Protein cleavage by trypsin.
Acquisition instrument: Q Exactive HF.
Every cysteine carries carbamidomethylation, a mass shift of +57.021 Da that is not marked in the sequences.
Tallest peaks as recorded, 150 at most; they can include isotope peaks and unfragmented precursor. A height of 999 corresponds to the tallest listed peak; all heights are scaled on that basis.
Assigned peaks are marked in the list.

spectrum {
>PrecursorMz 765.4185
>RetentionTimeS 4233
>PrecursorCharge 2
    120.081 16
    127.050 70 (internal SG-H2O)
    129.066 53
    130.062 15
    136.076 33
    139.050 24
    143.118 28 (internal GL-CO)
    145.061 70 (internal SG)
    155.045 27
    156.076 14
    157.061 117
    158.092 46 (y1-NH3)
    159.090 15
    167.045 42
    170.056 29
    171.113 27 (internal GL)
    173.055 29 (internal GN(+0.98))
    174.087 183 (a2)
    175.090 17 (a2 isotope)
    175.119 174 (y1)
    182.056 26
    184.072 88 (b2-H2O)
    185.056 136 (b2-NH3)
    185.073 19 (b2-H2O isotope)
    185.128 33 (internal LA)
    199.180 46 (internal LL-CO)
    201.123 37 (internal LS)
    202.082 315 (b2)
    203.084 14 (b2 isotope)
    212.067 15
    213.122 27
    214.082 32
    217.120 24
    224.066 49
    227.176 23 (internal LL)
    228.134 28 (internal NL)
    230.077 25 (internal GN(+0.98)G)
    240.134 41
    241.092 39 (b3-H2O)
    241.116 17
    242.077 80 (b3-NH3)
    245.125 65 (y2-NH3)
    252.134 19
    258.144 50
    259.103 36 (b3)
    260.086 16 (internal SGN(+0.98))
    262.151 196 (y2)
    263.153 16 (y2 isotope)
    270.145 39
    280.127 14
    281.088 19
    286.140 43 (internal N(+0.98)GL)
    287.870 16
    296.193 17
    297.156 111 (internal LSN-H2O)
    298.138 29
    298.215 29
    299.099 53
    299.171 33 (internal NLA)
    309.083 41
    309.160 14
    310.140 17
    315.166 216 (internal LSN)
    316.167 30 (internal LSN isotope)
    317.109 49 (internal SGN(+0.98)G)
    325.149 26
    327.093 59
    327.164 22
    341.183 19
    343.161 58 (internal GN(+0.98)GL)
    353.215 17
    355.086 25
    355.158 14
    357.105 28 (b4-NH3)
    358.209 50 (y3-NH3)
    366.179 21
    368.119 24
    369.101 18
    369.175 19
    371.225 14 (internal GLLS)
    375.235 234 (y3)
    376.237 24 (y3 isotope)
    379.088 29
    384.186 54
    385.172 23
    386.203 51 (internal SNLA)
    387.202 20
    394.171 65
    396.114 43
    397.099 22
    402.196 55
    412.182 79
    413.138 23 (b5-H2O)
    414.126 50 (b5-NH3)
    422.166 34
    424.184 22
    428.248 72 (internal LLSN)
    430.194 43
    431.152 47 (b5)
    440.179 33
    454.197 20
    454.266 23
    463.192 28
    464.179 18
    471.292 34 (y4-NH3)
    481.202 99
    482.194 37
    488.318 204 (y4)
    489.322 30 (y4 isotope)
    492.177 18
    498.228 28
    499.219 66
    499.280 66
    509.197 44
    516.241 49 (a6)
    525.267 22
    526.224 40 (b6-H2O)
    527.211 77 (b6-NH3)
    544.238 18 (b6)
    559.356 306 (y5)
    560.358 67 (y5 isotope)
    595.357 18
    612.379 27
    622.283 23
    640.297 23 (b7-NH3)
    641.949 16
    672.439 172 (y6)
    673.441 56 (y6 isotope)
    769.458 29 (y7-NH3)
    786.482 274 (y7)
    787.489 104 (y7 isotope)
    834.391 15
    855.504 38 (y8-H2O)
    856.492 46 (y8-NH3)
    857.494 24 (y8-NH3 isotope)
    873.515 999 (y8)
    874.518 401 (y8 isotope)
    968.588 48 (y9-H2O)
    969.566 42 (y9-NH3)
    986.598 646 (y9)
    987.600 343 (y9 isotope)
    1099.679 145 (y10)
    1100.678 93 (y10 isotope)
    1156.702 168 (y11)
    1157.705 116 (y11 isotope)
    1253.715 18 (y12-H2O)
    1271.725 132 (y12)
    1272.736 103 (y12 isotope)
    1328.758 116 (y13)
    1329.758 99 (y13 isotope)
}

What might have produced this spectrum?
NSGN(+0.98)GLLSNLALLSR
Reliability: 99%